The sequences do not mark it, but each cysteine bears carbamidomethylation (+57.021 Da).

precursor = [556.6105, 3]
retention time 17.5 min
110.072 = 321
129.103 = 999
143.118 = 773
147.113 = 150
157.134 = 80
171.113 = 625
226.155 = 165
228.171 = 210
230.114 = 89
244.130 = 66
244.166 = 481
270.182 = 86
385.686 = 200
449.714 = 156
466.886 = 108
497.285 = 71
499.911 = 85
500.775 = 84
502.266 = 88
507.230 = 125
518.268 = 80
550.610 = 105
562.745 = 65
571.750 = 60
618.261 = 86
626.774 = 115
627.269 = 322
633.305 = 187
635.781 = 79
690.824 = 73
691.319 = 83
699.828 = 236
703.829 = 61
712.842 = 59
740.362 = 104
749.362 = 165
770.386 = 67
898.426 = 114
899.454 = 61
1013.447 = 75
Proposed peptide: AVVKQEN(deam)GAHMNGSPK [99%]
Modified residues: deamidation on N7
Monoisotopic mass: 1666.8097 Da
Backbone bonds with an ion: 11 of 15
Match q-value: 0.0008
Source protein: Anamorsin homolog (Mp_5g14280, A0AAF6BI97)
Residues: 180-195
Order not fixed by the main ion series: A1-V2, G8-A9, N12-S14
Identified fragments: 110.07 is imm H, 129.10 is y1-H2O, 143.12 is a2, 147.11 is y1, 171.11 is b2, 226.16 is y2-H2O, 228.17 is int(VK), 244.17 is y2, 270.18 is b3, 385.69 is y7++, 449.71 is y9++, 466.89 is y13+++, 499.91 is y14+++, 502.27 is y5, 507.23 is y10++, 518.27 is b10++, 550.61 is parent-H2O+++, 562.75 is y11-H2O++, 571.75 is y11++, 626.77 is y12-H2O++, 627.27 is y12-NH3++, 633.31 is y6, 635.78 is y12++, 690.82 is y13-H2O++, 691.32 is y13-NH3++, 699.83 is y13++, 703.83 is b14-H2O++, 712.84 is b14++, 740.36 is y14-H2O++, 749.36 is y14++, 898.43 is y9, 1013.45 is y10

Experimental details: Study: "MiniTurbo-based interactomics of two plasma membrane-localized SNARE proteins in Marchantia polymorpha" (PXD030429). Organism(s): Marchantia polymorpha. Cleavage enzyme: trypsin. MS2 spectra: HCD, acquired on Q Exactive.